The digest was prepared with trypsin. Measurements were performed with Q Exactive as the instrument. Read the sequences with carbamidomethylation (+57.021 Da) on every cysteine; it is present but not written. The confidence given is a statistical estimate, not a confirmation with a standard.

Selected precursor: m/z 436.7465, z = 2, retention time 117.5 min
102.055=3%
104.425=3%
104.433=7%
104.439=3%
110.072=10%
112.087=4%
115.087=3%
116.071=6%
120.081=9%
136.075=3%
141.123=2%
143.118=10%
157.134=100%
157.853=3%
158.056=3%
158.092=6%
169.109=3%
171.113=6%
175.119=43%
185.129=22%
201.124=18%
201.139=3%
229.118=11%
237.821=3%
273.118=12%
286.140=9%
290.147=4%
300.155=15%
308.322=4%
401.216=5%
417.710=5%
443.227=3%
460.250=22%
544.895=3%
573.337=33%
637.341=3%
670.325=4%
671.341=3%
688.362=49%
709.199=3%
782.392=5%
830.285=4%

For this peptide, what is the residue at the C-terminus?
That is arginine (R).

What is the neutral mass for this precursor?
871.478 Da. Working: subtract the proton mass 1.00728 from the m/z, then multiply by 2.

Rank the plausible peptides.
{"AIDLGLDR": "99%"}

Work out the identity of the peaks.
- R-NH3 immonium, 112.087
- internal LG-CO, 143.118
- a2+, 157.134
- y1-NH3+, 158.092
- internal LG, 171.113
- y1+, 175.119
- b2+, 185.129
- internal ID-CO, 201.124
- internal ID, 229.118
- y2-NH3+, 273.118
- internal DLG, 286.140
- y2+, 290.147
- b3+, 300.155
- y4-NH3+, 443.227
- y4+, 460.250
- y5+, 573.337
- y6-NH3+, 671.341
- y6+, 688.362

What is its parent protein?
Dihydrofolate synthase/folylpolyglutamate synthase (folC, A0ABR4RHE8), residues 26 to 33.